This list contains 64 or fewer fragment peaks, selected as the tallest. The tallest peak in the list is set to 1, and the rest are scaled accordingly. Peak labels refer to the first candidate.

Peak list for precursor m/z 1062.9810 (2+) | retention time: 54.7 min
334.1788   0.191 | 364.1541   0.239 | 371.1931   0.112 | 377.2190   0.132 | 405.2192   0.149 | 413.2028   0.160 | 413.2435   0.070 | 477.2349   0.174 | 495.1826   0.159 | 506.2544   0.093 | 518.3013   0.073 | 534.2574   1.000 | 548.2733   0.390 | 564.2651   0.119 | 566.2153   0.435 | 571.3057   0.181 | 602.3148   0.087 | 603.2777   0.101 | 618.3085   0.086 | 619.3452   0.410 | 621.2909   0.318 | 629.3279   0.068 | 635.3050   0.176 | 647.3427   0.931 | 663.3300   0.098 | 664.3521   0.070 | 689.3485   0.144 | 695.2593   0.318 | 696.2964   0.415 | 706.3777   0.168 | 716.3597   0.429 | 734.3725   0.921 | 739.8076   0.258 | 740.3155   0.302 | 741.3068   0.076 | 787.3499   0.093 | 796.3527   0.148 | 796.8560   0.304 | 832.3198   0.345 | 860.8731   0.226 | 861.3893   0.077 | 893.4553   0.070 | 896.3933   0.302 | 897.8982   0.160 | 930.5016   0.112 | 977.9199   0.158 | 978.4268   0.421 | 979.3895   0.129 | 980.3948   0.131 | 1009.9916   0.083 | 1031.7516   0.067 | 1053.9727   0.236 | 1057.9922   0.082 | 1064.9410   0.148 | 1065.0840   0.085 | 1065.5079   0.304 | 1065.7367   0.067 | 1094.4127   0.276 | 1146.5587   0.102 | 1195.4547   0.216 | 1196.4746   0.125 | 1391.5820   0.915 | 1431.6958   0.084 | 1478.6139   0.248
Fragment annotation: y3 = 495.1826, y4 = 566.2153, y5 = 695.2593, y6 = 832.3198, y7 = 979.3895, y8 = 1094.4127, y9 = 1195.4547, y11 = 1391.5820, y11^2+ = 696.2964, y12 = 1478.6139, y12^2+ = 739.8076, y13^2+ = 796.3527, y14^2+ = 860.8731, y15^2+ = 896.3933, y16^2+ = 977.9199, b3 = 334.1788, b4 = 405.2192, b5 = 534.2574, b6 = 647.3427, b7 = 734.3725, b9 = 930.5016, b11 = 1146.5587, y13-18^2+ = 787.3499, b6-18 = 629.3279, b7-18 = 716.3597, a4 = 377.2190, a6 = 619.3452, a7 = 706.3777, p-18^2+ = 1053.9727, int PVTD = 413.2028, int YAEL = 477.2349, y12^2+ 13C = 740.3155, y7 13C = 980.3948
Best hit: AVYAELSPVTDFHEAC(cam)C(cam)R - high
Modifications: carbamidomethylation on C16 and carbamidomethylation on C17; Elemental formula: C91H137N25O30S2; Mass error: +3.3 ppm; Bond coverage: 13 of 17; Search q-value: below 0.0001; Observed mass: 2123.947 Da

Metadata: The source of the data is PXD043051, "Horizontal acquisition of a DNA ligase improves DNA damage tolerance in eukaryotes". Taxon: Adineta vaga. Experimental condition: material: whole animal soluble protein extract. The protease used was trypsin. Note that the instrument was timsTOF Pro.